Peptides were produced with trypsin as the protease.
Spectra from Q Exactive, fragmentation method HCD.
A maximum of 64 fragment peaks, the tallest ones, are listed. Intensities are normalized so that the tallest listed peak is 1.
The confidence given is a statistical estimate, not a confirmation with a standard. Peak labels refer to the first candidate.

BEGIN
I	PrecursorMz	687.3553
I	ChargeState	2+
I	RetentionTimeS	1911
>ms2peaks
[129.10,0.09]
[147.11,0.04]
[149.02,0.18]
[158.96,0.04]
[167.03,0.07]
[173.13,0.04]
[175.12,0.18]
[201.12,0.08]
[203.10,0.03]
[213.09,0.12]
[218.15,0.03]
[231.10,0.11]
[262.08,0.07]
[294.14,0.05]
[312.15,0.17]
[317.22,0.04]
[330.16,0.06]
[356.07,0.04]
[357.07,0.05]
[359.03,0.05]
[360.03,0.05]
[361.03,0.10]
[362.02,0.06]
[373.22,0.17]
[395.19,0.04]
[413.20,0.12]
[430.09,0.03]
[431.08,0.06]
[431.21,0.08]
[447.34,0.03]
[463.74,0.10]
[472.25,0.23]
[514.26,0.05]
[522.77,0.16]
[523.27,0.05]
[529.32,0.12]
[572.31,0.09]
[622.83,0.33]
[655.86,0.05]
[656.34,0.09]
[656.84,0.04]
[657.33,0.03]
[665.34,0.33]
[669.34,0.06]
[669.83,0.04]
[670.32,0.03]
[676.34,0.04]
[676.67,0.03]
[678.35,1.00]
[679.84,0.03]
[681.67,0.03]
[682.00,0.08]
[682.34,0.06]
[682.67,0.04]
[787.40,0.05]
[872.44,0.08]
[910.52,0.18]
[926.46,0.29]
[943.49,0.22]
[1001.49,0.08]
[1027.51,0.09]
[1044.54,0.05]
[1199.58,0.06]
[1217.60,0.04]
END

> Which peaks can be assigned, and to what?
y1 = 175.12, y3 = 373.22, y4 = 529.32, y8 = 943.49, y8++ = 472.25, y9 = 1044.54, y9++ = 522.77, y10++ = 572.31, y11++ = 622.83, b2 = 231.10, b3 = 330.16, b4 = 431.21, b9 = 1001.49, b11 = 1199.58, y8-NH3 = 926.46, y8-NH3++ = 463.74, y9-NH3 = 1027.51, y9-NH3++ = 514.26, b2-H2O = 213.09, b3-H2O = 312.15, b4-H2O = 413.20, a2 = 203.10, p-H2O++ = 678.35, int. TV-CO = 173.13, int. TV = 201.12

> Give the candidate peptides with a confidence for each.
ETVTPTSERPTR (0.99)

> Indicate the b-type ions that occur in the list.
b2, b3, b4, b9 and b11.

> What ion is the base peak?
It is p-H2O++ at m/z 678.35: the whole peptide after loss of water.